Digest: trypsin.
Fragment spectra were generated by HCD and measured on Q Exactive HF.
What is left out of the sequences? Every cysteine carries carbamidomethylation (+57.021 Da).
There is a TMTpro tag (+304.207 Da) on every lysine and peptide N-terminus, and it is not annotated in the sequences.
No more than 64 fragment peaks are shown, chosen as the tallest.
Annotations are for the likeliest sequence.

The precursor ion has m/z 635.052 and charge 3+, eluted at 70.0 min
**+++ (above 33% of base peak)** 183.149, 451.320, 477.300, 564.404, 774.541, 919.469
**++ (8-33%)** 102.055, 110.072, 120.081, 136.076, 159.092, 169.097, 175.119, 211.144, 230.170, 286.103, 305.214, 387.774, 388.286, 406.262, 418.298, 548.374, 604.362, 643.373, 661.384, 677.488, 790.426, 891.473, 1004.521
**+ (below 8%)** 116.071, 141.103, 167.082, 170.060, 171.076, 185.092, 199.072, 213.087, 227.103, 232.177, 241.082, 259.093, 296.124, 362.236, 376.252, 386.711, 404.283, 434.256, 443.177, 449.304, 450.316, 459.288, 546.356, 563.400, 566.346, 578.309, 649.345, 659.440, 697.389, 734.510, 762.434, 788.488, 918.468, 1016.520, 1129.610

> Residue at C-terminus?
Lysine, symbol K.

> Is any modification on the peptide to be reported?
No, nothing to report.

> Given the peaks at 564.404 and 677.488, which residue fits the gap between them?
gap=113.084; residue=leucine or isoleucine (L/I); residue mass=113.084

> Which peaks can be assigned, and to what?
y1 = 451.320, int PI-CO = 183.149, y2 = 564.404, b2 = 477.300, b6 = 919.469, y4 = 774.541, int PI = 211.144, b5 = 790.426, immonium E = 102.055, cleaved tag = 305.214, b1 = 406.262, y3 = 677.488, b4 = 661.384, a6 = 891.473, b4-H2O = 643.373, int AP = 169.097, y4^2+ = 387.774, a3 = 546.356, b7 = 1016.520, int PS = 185.092, b2-H2O = 459.288, int EE = 259.093, int PSEE = 443.177, a2 = 449.304, a5 = 762.434, int EP = 227.103, b8 = 1129.610, int PS-H2O = 167.082, int EE-H2O = 241.082, int AP-CO = 141.103

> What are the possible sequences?
TAPSEEPIPILK, 99%